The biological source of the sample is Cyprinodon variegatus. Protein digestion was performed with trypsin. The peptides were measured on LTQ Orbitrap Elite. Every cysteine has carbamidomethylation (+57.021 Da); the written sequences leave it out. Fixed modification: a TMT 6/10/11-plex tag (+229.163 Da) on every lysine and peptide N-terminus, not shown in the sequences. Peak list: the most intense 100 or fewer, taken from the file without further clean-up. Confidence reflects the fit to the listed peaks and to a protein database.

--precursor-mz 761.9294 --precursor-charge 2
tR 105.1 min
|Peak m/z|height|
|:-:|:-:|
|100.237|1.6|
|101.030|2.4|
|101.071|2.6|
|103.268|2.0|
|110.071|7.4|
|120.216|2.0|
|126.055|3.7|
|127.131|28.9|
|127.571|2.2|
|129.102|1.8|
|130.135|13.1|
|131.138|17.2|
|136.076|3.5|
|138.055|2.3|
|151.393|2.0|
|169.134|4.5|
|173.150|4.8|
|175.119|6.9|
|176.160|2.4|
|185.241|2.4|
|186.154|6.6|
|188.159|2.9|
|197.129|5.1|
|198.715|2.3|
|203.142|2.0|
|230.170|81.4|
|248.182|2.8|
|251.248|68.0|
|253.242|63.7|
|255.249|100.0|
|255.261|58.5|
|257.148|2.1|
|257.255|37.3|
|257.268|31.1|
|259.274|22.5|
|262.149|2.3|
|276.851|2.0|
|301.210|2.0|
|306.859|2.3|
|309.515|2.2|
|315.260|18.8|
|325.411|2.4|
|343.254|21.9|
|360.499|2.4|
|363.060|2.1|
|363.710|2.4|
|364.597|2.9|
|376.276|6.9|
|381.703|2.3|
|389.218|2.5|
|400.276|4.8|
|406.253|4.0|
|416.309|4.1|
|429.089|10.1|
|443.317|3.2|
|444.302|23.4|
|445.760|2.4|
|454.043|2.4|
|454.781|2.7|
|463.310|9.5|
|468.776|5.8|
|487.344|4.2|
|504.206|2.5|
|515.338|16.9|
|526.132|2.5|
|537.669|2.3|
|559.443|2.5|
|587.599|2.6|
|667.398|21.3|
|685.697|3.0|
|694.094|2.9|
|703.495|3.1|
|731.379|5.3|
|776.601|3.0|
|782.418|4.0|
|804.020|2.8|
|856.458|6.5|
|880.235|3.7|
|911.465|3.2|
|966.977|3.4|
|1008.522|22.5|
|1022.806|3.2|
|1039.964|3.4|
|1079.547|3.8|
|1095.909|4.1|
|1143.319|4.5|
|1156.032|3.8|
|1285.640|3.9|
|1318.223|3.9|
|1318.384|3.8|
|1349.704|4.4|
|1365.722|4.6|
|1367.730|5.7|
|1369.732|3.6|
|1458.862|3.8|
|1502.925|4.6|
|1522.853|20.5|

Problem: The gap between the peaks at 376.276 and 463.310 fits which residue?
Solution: Spacing 87.034 -> serine (S), residue mass 87.032.

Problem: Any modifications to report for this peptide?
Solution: None to report.

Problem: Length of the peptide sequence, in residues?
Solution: 10 amino acid residues.

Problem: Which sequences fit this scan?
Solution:
1) LTAPEDGFSK - 99%

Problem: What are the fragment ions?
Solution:
376.28  y1
463.31  y2
667.40  y4
782.42  y5
911.47  y6
1008.52  y7
1079.55  y8
343.25  b1
444.30  b2
515.34  b3
856.46  b6
315.26  a1
416.31  a2
487.34  a3
1522.85  precursor
230.17  tag ion
127.13  reporter ion
130.14  reporter ion
131.14  reporter ion

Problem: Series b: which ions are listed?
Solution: b1, b2, b3 and b6.